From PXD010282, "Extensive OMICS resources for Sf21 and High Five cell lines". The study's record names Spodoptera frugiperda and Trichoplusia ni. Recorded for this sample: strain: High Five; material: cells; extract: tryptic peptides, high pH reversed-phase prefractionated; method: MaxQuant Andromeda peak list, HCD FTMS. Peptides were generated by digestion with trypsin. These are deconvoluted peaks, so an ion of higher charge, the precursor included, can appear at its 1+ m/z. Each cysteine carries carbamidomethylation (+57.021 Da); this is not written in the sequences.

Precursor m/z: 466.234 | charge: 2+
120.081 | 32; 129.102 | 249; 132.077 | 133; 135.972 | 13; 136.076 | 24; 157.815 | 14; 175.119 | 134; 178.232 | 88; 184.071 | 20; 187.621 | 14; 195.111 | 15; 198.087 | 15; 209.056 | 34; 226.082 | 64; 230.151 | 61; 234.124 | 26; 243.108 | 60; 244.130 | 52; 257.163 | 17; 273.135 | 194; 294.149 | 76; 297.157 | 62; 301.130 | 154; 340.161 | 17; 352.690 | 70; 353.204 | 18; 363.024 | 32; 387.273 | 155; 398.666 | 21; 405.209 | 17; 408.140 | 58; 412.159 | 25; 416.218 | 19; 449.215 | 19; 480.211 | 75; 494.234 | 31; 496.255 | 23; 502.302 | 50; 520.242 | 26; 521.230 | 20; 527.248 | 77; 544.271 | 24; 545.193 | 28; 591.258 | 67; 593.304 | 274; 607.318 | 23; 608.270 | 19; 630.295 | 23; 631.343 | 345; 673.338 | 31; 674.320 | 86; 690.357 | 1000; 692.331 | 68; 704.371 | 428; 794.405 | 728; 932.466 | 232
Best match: HYEDIVR (high)
PTMs: none
Molecular formula: C41H62N12O13
Share of listed intensity explained: 33%
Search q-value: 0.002
Neutral mass: 930.453 Da
Stretches of unproven order: I5-V6
Peak identities: 136.076 is imm Y, 175.119 is y1, 257.163 is y2-NH3, 273.135 is a2, 301.130 is b2, 387.273 is y3, 408.140 is int. YED, 412.159 is b3-H2O, 502.302 is y4, 631.343 is y5, 794.405 is y6